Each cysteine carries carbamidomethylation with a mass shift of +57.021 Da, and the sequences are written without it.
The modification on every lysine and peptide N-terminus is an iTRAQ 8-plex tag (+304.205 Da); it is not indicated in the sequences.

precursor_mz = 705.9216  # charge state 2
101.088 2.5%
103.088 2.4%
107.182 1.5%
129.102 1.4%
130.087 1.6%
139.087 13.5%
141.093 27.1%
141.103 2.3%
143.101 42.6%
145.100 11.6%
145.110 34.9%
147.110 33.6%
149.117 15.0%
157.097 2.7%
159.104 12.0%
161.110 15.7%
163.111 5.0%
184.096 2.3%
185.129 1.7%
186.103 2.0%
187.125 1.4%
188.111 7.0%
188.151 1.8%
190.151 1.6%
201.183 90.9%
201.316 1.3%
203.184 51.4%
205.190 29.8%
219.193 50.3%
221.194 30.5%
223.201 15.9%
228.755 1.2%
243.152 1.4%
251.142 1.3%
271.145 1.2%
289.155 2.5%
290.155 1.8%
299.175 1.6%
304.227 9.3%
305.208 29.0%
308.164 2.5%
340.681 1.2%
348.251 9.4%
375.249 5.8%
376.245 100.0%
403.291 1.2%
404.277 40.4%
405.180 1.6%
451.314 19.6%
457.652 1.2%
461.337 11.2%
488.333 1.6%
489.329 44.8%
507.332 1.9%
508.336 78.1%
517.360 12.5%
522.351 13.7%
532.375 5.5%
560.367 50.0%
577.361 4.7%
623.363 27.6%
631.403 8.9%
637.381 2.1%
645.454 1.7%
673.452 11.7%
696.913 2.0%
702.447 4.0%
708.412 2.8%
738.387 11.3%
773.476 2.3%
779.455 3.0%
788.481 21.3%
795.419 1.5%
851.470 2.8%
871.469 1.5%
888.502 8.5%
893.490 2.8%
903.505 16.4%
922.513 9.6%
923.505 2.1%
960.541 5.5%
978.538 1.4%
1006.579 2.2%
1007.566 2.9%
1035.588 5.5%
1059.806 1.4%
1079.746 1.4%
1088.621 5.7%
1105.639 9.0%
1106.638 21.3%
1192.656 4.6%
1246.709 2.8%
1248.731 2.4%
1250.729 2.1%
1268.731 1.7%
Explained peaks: 508.336 [y2], 404.277 [b1], 623.363 [y3], 788.481 [b5], 451.314 [y1], 903.505 [b6], 517.360 [b2], 673.452 [b4], 738.387 [y4], 960.541 [b7], 1007.566 [y7], 696.913 [precursor-H2O 2+], 645.454 [a4], 795.419 [y5]
Top candidate: VLVGDN[+0.9840]GK
Confidence: 0.99
Monoisotopic mass: 1409.8340 Da
Matched intensity: 21%
Backbone bonds with an ion: 7 of 7
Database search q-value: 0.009
Protein's organism: Microcystis aeruginosa
Observed mass: 1409.829 Da
Order not fixed by the main ion series: none

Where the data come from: Organism of origin: Microcystis aeruginosa. The sample: strain: FACHB-905; material: cells; medium: BG-11 with varied phosphorus; time: 7 days; mixed conditions: phosphorus 5.4 mg/L (2 replicates), 0.054 mg/L (3 replicates), 0 mg/L (3 replicates); fraction: SCX fraction 8. The peptides result from digestion with trypsin. The instrument was Q Exactive HF, and the fragmentation method was HCD.